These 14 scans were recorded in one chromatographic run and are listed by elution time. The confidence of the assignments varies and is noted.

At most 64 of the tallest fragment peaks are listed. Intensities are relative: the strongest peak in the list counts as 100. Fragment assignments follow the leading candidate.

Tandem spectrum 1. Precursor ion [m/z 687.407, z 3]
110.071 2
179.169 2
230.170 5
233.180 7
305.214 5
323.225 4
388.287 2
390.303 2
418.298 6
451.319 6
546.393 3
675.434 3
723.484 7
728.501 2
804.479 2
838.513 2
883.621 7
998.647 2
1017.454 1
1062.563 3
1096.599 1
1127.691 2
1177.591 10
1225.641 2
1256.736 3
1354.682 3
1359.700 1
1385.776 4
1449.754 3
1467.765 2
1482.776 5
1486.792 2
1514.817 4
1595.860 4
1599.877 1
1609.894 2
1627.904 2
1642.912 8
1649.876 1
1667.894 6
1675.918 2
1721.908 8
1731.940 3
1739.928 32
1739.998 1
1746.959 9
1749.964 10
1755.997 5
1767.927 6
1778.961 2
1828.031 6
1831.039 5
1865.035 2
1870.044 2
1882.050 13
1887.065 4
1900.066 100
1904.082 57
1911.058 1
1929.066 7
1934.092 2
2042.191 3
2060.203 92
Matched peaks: {"305.21": "tag ion", "451.32": "y1", "546.39": "b2", "675.43": "b3", "804.48": "b4", "883.62": "y2", "998.65": "y3", "1062.56": "b6", "1127.69": "y4", "1177.59": "b7", "1256.74": "y5", "1385.78": "y6", "1514.82": "y7", "1609.89": "b8", "2060.20": "p"}
Assignment: LK(+304.21)EEEEDK(+304.21)K(+304.21)
Assignment confidence: 90%
Modifications: a TMTpro tag on K2, a TMTpro tag on K8 and a TMTpro tag on K9
Intensity explained: 29%
Bonds covered: 7 of 8
Observed mass: 2059.199 Da
Order taken from the database: L1-K2

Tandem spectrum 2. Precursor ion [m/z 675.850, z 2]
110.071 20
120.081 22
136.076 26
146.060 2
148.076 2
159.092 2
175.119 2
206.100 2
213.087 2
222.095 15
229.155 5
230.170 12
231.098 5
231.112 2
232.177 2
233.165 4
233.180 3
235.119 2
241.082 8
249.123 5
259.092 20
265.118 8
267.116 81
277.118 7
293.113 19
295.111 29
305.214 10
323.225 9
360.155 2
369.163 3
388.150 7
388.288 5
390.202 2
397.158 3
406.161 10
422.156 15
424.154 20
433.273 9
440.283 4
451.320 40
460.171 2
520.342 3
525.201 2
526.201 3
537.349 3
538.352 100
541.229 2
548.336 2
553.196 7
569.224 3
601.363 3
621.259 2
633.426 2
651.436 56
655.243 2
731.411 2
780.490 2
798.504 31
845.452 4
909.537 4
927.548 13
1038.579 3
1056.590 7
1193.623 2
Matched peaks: {"120.08": "Imm-F", "136.08": "Imm-Y", "231.10": "EE-CO internal", "241.08": "EE-H2O internal", "249.12": "EF-CO internal", "259.09": "EE internal", "265.12": "YE-CO internal", "267.12": "a2", "277.12": "EF internal", "293.11": "YE internal", "295.11": "b2", "305.21": "tag ion", "388.15": "EEF-H2O internal", "390.20": "EFL internal", "406.16": "EEF internal", "422.16": "YEE internal", "424.15": "b3", "451.32": "y1", "520.34": "y2-H2O", "525.20": "a4", "538.35": "y2", "553.20": "b4", "569.22": "YEEF internal", "633.43": "y3-H2O", "651.44": "y3", "780.49": "y4-H2O", "798.50": "y4", "909.54": "y5-H2O", "927.55": "y5", "1038.58": "y6-H2O", "1056.59": "y6"}
Assignment: MYEEFLSK(+304.21)
Assignment confidence: 99%
Modifications: a TMTpro tag on K8
Intensity explained: 80%
Bonds covered: 6 of 7
Observed mass: 1349.685 Da
Order taken from the database: M1-Y2

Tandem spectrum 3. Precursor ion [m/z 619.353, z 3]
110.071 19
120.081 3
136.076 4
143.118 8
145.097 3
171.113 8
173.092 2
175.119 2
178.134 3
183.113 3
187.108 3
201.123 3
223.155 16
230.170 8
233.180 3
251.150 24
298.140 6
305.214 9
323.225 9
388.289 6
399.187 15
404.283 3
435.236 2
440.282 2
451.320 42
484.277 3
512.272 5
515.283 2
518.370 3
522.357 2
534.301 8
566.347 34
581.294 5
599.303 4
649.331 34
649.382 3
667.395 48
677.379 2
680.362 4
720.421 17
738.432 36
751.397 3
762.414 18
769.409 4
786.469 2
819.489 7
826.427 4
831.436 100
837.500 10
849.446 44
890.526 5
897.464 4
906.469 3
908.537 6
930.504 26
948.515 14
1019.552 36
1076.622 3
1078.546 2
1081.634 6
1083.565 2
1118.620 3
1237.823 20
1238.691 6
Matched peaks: {"110.07": "Imm-H", "143.12": "VA-CO internal", "145.10": "AT-CO internal", "171.11": "VA internal", "173.09": "AT internal", "183.11": "IS-H2O internal", "187.11": "SV internal", "201.12": "IS internal", "223.16": "a2", "251.15": "b2", "305.21": "tag ion", "399.19": "PSVD internal", "435.24": "b4", "451.32": "y1", "512.27": "PSVDI internal", "534.30": "b5", "566.35": "y2", "599.30": "PSVDIS internal", "649.33": "b6", "649.38": "y3-H2O", "667.40": "y3", "720.42": "y4-H2O", "738.43": "y4", "762.41": "b7", "819.49": "y5-H2O", "831.44": "b8-H2O", "837.50": "y5", "849.45": "b8", "890.53": "y6-H2O", "908.54": "y6", "930.50": "b9-H2O", "948.52": "b9", "1019.55": "b10", "1076.62": "y8-H2O", "1118.62": "b11"}
Assignment: HLPSVDISVAVATDK(+304.21)
Assignment confidence: 99%
Modifications: a TMTpro tag on K15
Intensity explained: 83%
Bonds covered: 12 of 14
Observed mass: 1855.037 Da
Order taken from the database: H1-L2, P3-S4

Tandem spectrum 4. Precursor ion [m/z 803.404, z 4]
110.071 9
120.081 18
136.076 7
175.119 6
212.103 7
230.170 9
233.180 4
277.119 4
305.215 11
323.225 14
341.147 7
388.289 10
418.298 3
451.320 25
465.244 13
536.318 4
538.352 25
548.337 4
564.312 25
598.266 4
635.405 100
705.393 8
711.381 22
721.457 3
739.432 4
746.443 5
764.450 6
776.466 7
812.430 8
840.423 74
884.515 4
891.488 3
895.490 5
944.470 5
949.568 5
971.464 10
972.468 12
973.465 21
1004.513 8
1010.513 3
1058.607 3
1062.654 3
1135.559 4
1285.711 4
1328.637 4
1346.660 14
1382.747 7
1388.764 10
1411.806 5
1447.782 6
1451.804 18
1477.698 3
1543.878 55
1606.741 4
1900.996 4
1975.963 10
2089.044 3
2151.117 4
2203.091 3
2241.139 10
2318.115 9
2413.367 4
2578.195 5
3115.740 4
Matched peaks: {"120.08": "Imm-F", "212.10": "PN internal", "277.12": "FE internal", "305.22": "tag ion", "341.15": "PNE internal", "451.32": "y1", "465.24": "b1", "536.32": "a2", "538.35": "y2", "548.34": "DK(+304.21) internal", "564.31": "b2", "635.41": "y3", "711.38": "b3", "746.44": "y4-H2O", "764.45": "y4", "812.43": "a4", "840.42": "b4", "895.49": "y5", "971.46": "b5", "972.47": "b5 isotope", "1010.51": "y6"}
Assignment: (+304.21)-C(+57.02)VFEMPNEN(+0.98)DK(+304.21)LNDMEPSK(+304.21)
Assignment confidence: 35%
Other contenders: (+304.21)-C(+57.02)VFEMPN(+0.98)ENDK(+304.21)LNDMEPSK(+304.21) (30%); (+304.21)-C(+57.02)VFEMPNENDK(+304.21)LN(+0.98)DMEPSK(+304.21) (25%)
These differ only in where the modification sits.
Observed mass: 3209.587 Da

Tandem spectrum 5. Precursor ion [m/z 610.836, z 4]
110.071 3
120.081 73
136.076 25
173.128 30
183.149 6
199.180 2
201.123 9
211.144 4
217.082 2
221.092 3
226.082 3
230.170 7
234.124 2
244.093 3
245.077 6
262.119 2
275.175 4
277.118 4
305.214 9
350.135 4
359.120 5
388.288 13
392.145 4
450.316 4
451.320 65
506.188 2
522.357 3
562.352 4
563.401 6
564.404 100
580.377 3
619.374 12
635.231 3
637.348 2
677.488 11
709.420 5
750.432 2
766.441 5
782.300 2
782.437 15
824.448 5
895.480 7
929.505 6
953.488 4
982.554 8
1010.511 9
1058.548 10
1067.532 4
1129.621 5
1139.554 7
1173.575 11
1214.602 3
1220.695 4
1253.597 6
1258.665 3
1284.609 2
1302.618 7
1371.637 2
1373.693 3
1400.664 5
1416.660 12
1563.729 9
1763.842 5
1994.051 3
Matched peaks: {"120.08": "Imm-F", "136.08": "Imm-Y", "173.13": "a2", "201.12": "b2", "217.08": "ED-CO internal", "221.09": "YG internal", "226.08": "EN-H2O internal", "234.12": "NF-CO internal", "244.09": "EN internal", "245.08": "ED internal", "262.12": "NF internal", "277.12": "FE internal", "305.21": "tag ion", "350.14": "YGE internal", "359.12": "DEN internal", "392.15": "FED internal", "451.32": "y1", "506.19": "DENF internal", "562.35": "EK(+304.21) internal", "564.40": "y2", "580.38": "K(+304.21)F internal", "619.37": "GEK(+304.21) internal", "677.49": "y3", "709.42": "EK(+304.21)F internal", "766.44": "GEK(+304.21)F internal", "782.44": "YGEK(+304.21) internal", "824.45": "K(+304.21)FED internal", "982.55": "b6", "1129.62": "b7", "1258.67": "b8", "1373.69": "b9", "1763.84": "b12"}
Assignment: SIYGEK(+304.21)FEDENFILK(+304.21)
Assignment confidence: 99%
Modifications: a TMTpro tag on K6 and a TMTpro tag on K15
Intensity explained: 72%
Bonds covered: 8 of 14
Observed mass: 2439.315 Da
Order taken from the database: S1-I2, Y3-K6, E10-F12

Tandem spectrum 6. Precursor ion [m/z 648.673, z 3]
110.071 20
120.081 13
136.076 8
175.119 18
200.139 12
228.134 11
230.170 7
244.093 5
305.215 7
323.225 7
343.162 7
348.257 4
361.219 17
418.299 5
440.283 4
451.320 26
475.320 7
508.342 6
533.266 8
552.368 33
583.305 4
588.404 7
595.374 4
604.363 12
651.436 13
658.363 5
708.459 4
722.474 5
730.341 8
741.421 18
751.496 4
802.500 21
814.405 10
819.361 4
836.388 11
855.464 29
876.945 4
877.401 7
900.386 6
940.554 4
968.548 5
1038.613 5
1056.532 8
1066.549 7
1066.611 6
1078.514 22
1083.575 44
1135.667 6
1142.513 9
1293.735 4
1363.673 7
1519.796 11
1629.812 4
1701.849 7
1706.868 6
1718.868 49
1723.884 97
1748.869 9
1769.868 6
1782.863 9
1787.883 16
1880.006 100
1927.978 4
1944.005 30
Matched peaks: {"175.12": "y1", "305.22": "tag ion", "348.26": "a1", "361.22": "y3", "475.32": "b2", "588.40": "b3", "802.50": "b5", "836.39": "y8-CH4SO", "900.39": "y8", "1078.51": "y10-CH4SO", "1142.51": "y10", "1519.80": "b12-CH4SO", "1944.01": "p"}
Assignment: (+304.21)-AVLVDLEPGTM(+15.99)DSVR, carrying a sodium ion in place of a proton (+21.982 Da) at an undetermined site
Assignment confidence: 25%
Other contenders: (+304.21)-AVLVDLEP(+15.99)GTMDSVR with a sodium ion in place of a proton (+21.982 Da) (unlocalised) (15%)
These differ only in where the modification sits.
Observed mass: 1942.997 Da

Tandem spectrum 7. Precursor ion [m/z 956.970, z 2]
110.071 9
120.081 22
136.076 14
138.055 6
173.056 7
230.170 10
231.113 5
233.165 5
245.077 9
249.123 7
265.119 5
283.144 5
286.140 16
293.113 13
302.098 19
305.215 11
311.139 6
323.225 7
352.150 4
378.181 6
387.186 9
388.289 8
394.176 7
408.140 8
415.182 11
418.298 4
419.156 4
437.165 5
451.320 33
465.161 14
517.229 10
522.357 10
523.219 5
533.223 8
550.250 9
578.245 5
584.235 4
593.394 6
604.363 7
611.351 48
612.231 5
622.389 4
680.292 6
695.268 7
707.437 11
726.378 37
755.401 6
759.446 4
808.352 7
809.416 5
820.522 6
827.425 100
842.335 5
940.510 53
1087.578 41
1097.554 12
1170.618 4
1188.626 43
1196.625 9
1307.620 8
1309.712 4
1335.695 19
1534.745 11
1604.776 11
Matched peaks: {"120.08": "Imm-F", "136.08": "Imm-Y", "173.06": "GD internal", "231.11": "FT-H2O internal", "245.08": "DE internal", "249.12": "FT internal", "265.12": "EY-CO internal", "283.14": "YF-CO internal", "286.14": "b3", "293.11": "EY internal", "302.10": "GDE internal", "305.22": "tag ion", "311.14": "YF internal", "387.19": "a4", "408.14": "DEY internal", "415.18": "b4", "451.32": "y1", "465.16": "GDEY internal", "550.25": "a5", "578.25": "b5", "611.35": "y2", "726.38": "y3", "808.35": "b7-H2O", "809.42": "y4-H2O", "827.43": "y4", "940.51": "y5", "1087.58": "y6", "1170.62": "y7-H2O", "1188.63": "y7", "1335.70": "y8"}
Assignment: IGDEYFTFITDC(+57.02)K(+304.21)
Assignment confidence: 99%
Modifications: carbamidomethylation on C12 and a TMTpro tag on K13
Intensity explained: 71%
Bonds covered: 10 of 12
Observed mass: 1911.925 Da
Order taken from the database: I1-D3

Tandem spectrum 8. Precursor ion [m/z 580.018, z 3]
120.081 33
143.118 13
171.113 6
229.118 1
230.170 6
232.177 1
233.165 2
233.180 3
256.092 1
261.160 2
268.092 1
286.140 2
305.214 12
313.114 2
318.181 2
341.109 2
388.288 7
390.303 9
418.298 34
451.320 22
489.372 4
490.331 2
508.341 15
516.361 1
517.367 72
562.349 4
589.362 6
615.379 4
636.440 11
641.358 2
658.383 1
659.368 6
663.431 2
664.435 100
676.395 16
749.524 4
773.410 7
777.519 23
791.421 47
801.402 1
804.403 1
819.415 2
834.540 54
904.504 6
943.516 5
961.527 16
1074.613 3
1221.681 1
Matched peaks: {"120.08": "Imm-F", "143.12": "LG-CO internal", "171.11": "LG internal", "229.12": "LD internal", "233.17": "FL-CO internal", "261.16": "FL internal", "286.14": "GLD internal", "305.21": "tag ion", "318.18": "FLG internal", "341.11": "DN(-17.03)AG internal", "390.30": "a1", "418.30": "b1", "451.32": "y1", "489.37": "a2", "490.33": "y2-H2O", "508.34": "y2", "517.37": "b2", "562.35": "y3-NH3", "636.44": "a3", "658.38": "y4-H2O", "659.37": "y4-NH3", "664.44": "b3", "676.40": "y4", "749.52": "a4", "773.41": "y5-H2O", "777.52": "b4", "791.42": "y5", "834.54": "b5", "904.50": "y6", "943.52": "y7-H2O", "961.53": "y7", "1074.61": "y8", "1221.68": "y9"}
Assignment: (+304.21)-LVFLGLDN(-17.03)AGK(+304.21)
Assignment confidence: 70%
Observed mass: 1737.032 Da

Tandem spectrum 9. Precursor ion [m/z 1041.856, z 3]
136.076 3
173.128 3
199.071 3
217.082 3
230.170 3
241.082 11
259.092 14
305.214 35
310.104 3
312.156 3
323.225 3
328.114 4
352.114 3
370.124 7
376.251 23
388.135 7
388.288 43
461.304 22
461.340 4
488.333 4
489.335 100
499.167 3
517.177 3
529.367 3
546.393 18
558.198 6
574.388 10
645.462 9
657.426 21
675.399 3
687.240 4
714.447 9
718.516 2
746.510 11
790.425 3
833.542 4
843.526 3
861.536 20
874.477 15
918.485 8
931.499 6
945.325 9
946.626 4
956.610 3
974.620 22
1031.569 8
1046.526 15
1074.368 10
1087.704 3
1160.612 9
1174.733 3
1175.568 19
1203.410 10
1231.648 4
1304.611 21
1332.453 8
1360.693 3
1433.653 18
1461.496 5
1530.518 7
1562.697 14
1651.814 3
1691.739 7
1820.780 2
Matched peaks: none made
Assignment: no reliable match
Observed mass: 3122.546 Da

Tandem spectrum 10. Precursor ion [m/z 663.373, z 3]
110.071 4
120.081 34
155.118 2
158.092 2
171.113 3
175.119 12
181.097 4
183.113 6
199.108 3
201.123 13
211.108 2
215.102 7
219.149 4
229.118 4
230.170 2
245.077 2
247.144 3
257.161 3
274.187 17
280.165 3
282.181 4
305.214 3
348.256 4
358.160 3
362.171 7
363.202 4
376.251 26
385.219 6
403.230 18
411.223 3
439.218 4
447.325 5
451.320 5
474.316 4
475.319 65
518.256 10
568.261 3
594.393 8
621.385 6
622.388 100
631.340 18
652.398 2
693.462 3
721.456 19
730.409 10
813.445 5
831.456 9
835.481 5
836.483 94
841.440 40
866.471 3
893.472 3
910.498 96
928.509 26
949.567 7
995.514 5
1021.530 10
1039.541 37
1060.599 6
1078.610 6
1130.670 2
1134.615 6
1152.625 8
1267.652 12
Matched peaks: {"120.08": "Imm-F", "155.12": "T(-18.01)V-CO internal", "158.09": "y1-NH3", "175.12": "y1", "181.10": "PT(-18.01) internal", "183.11": "T(-18.01)V internal", "201.12": "DL-CO internal", "215.10": "VD internal", "219.15": "VF-CO internal", "229.12": "DL internal", "245.08": "DE internal", "247.14": "VF internal", "257.16": "y2-NH3", "274.19": "y2", "280.17": "PT(-18.01)V internal", "305.21": "tag ion", "348.26": "a1", "358.16": "DLE internal", "362.17": "FVD internal", "376.25": "b1", "385.22": "y3-H2O", "403.23": "y3", "411.22": "T(-18.01)VID internal", "447.33": "a2", "475.32": "b2", "518.26": "y4", "594.39": "a3", "622.39": "b3", "631.34": "y5", "693.46": "a4", "721.46": "b4", "730.41": "y6", "813.45": "y7", "836.48": "b5", "893.47": "y8-NH3", "910.50": "y8", "949.57": "b6", "1021.53": "y9-H2O", "1039.54": "y9", "1060.60": "b7-H2O", "1078.61": "b7", "1134.62": "y10-H2O", "1152.63": "y10", "1267.65": "y11"}
Assignment: (+304.21)-AVFVDLEPT(-18.01)VIDEVR
Assignment confidence: 80%
Observed mass: 1987.097 Da

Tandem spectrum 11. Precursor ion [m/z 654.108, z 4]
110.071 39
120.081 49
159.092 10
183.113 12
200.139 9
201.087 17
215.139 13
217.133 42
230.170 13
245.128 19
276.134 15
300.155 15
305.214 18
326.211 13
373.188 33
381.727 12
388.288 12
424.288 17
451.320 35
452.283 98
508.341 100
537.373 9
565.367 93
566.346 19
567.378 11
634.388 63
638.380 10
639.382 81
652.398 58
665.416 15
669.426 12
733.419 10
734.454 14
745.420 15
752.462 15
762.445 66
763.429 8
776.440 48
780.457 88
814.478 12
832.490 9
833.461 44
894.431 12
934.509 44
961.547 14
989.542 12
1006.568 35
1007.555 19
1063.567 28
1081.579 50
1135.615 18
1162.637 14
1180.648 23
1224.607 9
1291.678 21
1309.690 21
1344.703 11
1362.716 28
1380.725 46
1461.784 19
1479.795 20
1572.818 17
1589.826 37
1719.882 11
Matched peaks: none made
Assignment: unassigned
Observed mass: 2612.403 Da

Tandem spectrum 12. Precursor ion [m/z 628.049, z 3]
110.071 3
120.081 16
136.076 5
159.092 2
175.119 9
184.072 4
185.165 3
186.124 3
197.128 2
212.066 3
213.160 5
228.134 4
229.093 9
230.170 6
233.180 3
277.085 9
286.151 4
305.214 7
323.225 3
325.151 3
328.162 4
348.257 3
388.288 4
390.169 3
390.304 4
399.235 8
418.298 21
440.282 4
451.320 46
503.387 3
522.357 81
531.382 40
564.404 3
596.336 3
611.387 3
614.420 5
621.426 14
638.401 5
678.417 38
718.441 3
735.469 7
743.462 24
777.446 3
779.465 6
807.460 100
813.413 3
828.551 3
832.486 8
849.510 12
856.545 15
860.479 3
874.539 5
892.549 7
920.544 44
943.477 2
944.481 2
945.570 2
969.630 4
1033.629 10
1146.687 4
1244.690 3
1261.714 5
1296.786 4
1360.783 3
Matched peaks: {"228.13": "IN internal", "229.09": "NN internal", "277.09": "M(+15.99)E internal", "305.21": "tag ion", "328.16": "NNV internal", "390.17": "IM(+15.99)E internal", "390.30": "a1", "418.30": "b1", "451.32": "y1", "503.39": "a2", "522.36": "y2", "531.38": "b2", "614.42": "b3-CH4SO", "621.43": "y3", "678.42": "b3", "718.44": "y4-NH3", "735.47": "y4", "743.46": "b4-CH4SO", "779.47": "a4", "807.46": "b4", "832.49": "y5-NH3", "849.51": "y5", "856.55": "b5-CH4SO", "892.55": "a5", "920.54": "b5", "945.57": "y6-NH3", "969.63": "b6-CH4SO", "1033.63": "b6", "1244.69": "b8-NH3", "1261.71": "b8", "1296.79": "b9-CH4SO", "1360.78": "b9"}
Assignment: (+304.21)-LIM(+15.99)ELINNVAK(+304.21)
Assignment confidence: 99%
Modifications: a TMTpro tag on the N-terminus, oxidation on M3 and a TMTpro tag on K11
Intensity explained: 81%
Bonds covered: 10 of 10
Observed mass: 1881.125 Da
Order taken from the database: none

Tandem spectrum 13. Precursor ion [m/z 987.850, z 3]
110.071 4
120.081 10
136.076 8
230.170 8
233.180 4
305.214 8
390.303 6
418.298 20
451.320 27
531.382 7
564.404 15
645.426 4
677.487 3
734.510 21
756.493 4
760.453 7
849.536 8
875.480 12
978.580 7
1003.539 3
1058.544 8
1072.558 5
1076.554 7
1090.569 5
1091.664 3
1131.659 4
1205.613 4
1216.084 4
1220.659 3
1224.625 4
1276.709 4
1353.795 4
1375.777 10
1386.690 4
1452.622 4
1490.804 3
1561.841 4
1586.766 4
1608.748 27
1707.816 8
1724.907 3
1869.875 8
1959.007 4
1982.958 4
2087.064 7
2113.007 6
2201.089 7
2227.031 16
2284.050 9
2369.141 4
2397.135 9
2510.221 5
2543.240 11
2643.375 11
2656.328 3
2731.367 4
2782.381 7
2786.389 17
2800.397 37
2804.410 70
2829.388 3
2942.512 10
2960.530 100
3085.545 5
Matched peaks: {"120.08": "Imm-F", "136.08": "Imm-Y", "305.21": "tag ion", "390.30": "a1", "418.30": "b1", "451.32": "y1", "531.38": "b2", "564.40": "y2", "645.43": "b3", "677.49": "y3", "734.51": "y4", "760.45": "b4", "849.54": "y5", "875.48": "b5", "978.58": "y6", "1003.54": "b6", "1072.56": "b7-H2O", "1090.57": "b7", "1091.66": "y7", "1216.08": "y18(2+)", "1353.80": "y9", "1490.80": "y10", "1561.84": "y11", "1608.75": "b11", "1707.82": "b12", "1724.91": "y12", "1959.01": "y14", "2087.06": "y15", "2113.01": "b15"}
Assignment: (+304.21)-IINDDQSFYADVYLEDGLIK(+304.21) with a sodium ion in place of a proton (+21.982 Da); the site is not settled
Assignment confidence: 90%
Observed mass: 2960.528 Da

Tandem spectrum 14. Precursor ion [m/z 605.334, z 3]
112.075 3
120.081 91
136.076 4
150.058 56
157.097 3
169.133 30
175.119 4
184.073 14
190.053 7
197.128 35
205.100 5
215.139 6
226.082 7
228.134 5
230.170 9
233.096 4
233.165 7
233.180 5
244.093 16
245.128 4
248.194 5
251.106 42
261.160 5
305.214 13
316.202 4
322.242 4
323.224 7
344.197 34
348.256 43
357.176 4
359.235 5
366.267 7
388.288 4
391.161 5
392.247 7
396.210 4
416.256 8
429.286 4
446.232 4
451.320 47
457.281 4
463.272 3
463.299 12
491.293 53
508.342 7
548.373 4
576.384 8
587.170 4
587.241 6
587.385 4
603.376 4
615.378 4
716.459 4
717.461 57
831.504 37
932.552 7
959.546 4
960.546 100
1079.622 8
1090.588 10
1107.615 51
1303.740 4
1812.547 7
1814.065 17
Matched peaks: {"120.08": "Imm-F", "150.06": "y1", "169.13": "PV-CO internal", "197.13": "PV internal", "215.14": "IT internal", "226.08": "NE-H2O internal", "228.13": "LN internal", "233.10": "y2-H2O", "233.17": "FI-CO internal", "244.09": "NE internal", "245.13": "FP internal", "251.11": "y2", "261.16": "FI internal", "305.21": "tag ion", "344.20": "FPV internal", "357.18": "LNE internal", "391.16": "NEF internal", "457.28": "PVFI internal", "463.30": "a1", "491.29": "b1", "576.38": "a2", "717.46": "b3", "831.50": "b4", "932.55": "a5", "960.55": "b5", "1079.62": "a6", "1090.59": "b6-NH3", "1107.62": "b6", "1303.74": "b8"}
Assignment: (+304.21)-WLLNEFPVFITM
Assignment confidence: 99%
Modifications: a TMTpro tag on the N-terminus
Intensity explained: 72%
Bonds covered: 8 of 11
Observed mass: 1812.980 Da
Order taken from the database: P7-V8, F9-I10

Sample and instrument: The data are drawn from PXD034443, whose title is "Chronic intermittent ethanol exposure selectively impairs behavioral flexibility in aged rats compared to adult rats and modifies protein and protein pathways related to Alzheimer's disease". Species of origin: Rattus norvegicus. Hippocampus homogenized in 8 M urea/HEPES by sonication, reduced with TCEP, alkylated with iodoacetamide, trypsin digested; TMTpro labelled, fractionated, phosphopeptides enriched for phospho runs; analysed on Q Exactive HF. Sample details: material: hippocampus; time: young adult (8 weeks old at start); tmt mix: ethanol gavage and water gavage rats; fraction: 21. Proteolysis was carried out with trypsin. Measurements were performed with Q Exactive HF as the instrument.